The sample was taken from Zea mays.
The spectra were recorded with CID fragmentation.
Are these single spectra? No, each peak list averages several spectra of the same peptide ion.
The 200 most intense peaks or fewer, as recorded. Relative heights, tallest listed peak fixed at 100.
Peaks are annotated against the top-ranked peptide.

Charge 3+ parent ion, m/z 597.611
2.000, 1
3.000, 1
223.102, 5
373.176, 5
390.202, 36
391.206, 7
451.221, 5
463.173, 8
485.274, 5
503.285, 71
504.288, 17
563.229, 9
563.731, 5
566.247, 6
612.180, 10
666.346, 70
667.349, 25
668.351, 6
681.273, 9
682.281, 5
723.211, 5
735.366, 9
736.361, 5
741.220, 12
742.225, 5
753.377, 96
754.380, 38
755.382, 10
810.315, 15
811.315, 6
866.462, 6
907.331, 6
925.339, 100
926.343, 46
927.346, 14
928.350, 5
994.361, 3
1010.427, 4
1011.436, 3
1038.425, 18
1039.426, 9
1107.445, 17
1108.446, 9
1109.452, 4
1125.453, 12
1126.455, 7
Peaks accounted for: 390.20 is y3 +TNR; 503.29 is y4 +L; 666.35 is y5 +Y; 753.38 is y6 +S; 866.46 is y7 +I; 451.22 is b4; 566.25 is b5 +D; 681.27 is b6 +D; 810.32 is b7 +E; 925.34 is b8 +D; 463.17 is b8 2+; 1038.43 is b9 +I; 1125.45 is b10 +S; 563.23 is b10 2+; 373.18 is y3-NH3; 485.27 is y4-H2O; 735.37 is y6-H2O; 907.33 is b8-H2O; 1107.45 is b10-H2O; 1010.43 is a9; 391.21 is y3 isotope; 504.29 is y4 isotope; 563.73 is b10 2+ isotope; 667.35 is y5 isotope; 668.35 is y5 2nd isotope; 682.28 is b6 isotope; 736.36 is y6-H2O isotope; 754.38 is y6 isotope; 755.38 is y6 2nd isotope; 811.32 is b7 isotope; 926.34 is b8 isotope; 927.35 is b8 2nd isotope; 928.35 is b8 3rd isotope; 1011.44 is a9 isotope; 1039.43 is b9 isotope; 1108.45 is b10-H2O isotope; 1109.45 is b10-H2O 2nd isotope; 1126.46 is b10 isotope
Call: ALEHDDEDISYLTNR
Estimated probability: 0.99